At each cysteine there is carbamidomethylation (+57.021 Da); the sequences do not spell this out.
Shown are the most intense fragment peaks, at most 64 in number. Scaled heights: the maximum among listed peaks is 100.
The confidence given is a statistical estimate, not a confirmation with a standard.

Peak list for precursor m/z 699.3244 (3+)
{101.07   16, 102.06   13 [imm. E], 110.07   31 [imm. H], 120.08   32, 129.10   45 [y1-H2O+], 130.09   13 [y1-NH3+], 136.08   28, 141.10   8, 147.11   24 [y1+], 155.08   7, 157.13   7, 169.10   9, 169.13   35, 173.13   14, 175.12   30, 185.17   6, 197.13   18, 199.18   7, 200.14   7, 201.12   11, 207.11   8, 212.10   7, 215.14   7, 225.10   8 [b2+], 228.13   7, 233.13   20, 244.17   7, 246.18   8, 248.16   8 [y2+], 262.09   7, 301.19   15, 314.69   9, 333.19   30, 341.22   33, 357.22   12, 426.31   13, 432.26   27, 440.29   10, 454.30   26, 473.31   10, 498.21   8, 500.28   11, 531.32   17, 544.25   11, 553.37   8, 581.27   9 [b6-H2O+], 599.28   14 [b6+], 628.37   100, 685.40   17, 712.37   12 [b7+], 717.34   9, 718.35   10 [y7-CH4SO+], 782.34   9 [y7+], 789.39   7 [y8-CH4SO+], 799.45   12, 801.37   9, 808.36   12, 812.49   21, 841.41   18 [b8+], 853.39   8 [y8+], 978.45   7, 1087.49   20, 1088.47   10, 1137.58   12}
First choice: SHSSSILEVDSTASM[Oxidation]GGWTK - highly likely, 90%
Intensity explained: 23%
Bonds covered: 8 of 19
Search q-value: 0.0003
From protein: Ubiquitin carboxyl-terminal hydrolase 54 (USP54, Q70EL1)
Protein's organism: Homo sapiens
Likely also present: SLRPEM[Oxidation]ENNPVLAPPSLSK, 3+, precursor 699.03. Ions: 201.12 = b2+; 357.22 = b3+; 628.37 = y6+; 812.49 = y8+; 1087.49 = b9+

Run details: Sample: Homo sapiens. VCaP cells lysed in 5% SDS, trypsin digestion (S-trap), high-pH reverse phase fractionation into 6 fractions, 2 h nanoLC-MS/MS on Q Exactive Plus, label-free quantification with MaxQuant. Recorded for this sample: strain: VCaP; material: prostate cancer cell line. The peptides come from proteins digested with trypsin. Fragmentation: HCD; instrument: Q Exactive Plus.